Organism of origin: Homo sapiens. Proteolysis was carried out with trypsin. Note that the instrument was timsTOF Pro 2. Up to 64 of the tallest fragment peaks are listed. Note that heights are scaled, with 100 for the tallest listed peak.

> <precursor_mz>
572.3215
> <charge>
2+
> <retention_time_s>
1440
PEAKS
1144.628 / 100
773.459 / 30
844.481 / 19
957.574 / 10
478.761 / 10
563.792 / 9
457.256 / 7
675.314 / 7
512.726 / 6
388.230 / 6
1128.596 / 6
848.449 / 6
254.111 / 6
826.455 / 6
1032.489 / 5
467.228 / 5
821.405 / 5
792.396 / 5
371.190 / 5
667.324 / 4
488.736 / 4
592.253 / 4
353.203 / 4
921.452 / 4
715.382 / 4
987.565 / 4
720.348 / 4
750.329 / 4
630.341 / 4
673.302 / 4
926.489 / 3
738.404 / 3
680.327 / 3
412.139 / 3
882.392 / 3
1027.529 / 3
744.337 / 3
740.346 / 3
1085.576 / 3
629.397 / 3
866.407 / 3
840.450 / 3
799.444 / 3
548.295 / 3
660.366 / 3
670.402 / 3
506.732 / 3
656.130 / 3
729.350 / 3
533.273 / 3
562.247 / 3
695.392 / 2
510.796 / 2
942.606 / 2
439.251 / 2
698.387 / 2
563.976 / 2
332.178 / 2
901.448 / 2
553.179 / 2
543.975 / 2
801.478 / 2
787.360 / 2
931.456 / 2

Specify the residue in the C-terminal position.
Lysine, written K.

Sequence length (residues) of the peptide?
The peptide is 11 residues long.

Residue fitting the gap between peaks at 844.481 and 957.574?
The interval measures 113.093 and matches leucine or isoleucine (L/I), residue mass 113.084.

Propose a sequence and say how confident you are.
{"GELALKDAQAK": "99%"}

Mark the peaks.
{"371.190": "b4", "660.366": "y6", "773.459": "y7", "844.481": "y8", "926.489": "b9", "957.574": "y9"}

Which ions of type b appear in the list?
b4 and b9.